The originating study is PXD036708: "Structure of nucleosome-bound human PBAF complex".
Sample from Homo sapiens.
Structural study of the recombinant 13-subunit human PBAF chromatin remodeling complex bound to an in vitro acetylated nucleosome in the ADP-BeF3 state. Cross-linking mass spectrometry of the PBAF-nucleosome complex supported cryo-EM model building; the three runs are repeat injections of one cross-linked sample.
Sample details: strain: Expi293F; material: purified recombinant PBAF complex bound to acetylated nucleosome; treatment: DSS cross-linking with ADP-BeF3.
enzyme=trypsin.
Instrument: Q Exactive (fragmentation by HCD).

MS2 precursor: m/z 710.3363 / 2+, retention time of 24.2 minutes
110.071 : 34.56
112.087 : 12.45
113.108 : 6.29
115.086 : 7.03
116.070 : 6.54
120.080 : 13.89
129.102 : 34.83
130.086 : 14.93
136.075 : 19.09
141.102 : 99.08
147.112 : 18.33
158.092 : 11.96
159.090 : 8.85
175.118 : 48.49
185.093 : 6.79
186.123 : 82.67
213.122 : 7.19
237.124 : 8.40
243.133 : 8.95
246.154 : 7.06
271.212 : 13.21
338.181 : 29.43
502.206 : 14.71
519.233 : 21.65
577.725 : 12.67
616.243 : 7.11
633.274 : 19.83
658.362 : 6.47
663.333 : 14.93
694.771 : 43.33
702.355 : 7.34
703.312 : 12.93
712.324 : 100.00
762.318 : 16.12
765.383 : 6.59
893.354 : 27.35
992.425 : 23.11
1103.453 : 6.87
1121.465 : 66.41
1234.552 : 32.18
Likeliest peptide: [+57.0215]-KIEVMENPSC[+57.0215]R (0.60); or K[+57.0215]IEVMENPSC[+57.0215]R (0.25)
Species: Homo sapiens
Precursor neutral mass: 1418.658 Da
Peak identities, taking the likeliest candidate:
110.071 : 34.56 "none"
112.087 : 12.45 "imm. R-NH3"
113.108 : 6.29 "none"
115.086 : 7.03 "none"
116.070 : 6.54 "none"
120.080 : 13.89 "none"
129.102 : 34.83 "none"
130.086 : 14.93 "none"
136.075 : 19.09 "none"
141.102 : 99.08 "none"
147.112 : 18.33 "none"
158.092 : 11.96 "y(1)-NH3+"
159.090 : 8.85 "none"
175.118 : 48.49 "y(1)+"
185.093 : 6.79 "internal PS"
186.123 : 82.67 "b(1)+"
213.122 : 7.19 "none"
237.124 : 8.40 "none"
243.133 : 8.95 "internal IE"
246.154 : 7.06 "none"
271.212 : 13.21 "a(2)+"
338.181 : 29.43 "none"
502.206 : 14.71 "y(4)-NH3+"
519.233 : 21.65 "y(4)+"
577.725 : 12.67 "none"
616.243 : 7.11 "y(5)-NH3+"
633.274 : 19.83 "y(5)+"
658.362 : 6.47 "b(5)+"
663.333 : 14.93 "none"
694.771 : 43.33 "none"
702.355 : 7.34 "none"
703.312 : 12.93 "none"
712.324 : 100.00 "none"
762.318 : 16.12 "y(6)+"
765.383 : 6.59 "none"
893.354 : 27.35 "y(7)+"
992.425 : 23.11 "y(8)+"
1103.453 : 6.87 "y(9)-H2O+"
1121.465 : 66.41 "y(9)+"
1234.552 : 32.18 "y(10)+"